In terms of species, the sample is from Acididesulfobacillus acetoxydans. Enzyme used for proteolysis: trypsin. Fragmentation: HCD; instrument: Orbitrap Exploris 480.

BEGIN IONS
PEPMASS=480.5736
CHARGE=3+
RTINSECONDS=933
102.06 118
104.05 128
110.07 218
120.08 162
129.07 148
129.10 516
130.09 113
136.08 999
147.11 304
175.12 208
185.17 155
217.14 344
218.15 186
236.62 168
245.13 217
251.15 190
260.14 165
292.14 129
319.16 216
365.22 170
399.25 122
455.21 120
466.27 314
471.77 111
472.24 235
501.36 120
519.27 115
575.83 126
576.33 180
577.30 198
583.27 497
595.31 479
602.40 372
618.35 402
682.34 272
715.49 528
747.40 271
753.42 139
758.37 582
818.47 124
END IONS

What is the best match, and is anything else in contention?
1. LHM[+15.9949]GQVYETFAK (prob. 99%)

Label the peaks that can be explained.
| m/z | ion |
|---|---|
| 102.06 | imm. E |
| 104.05 | imm. M |
| 110.07 | imm. H |
| 120.08 | imm. F |
| 129.10 | y1-H2O |
| 130.09 | y1-NH3 |
| 136.08 | imm. Y |
| 147.11 | y1 |
| 218.15 | y2 |
| 251.15 | b2 |
| 292.14 | b5++ |
| 365.22 | y3 |
| 455.21 | b4 |
| 466.27 | y4 |
| 519.27 | b5-CH4SO |
| 577.30 | y5-H2O |
| 583.27 | b5 |
| 595.31 | y5 |
| 682.34 | b6 |
| 758.37 | y6 |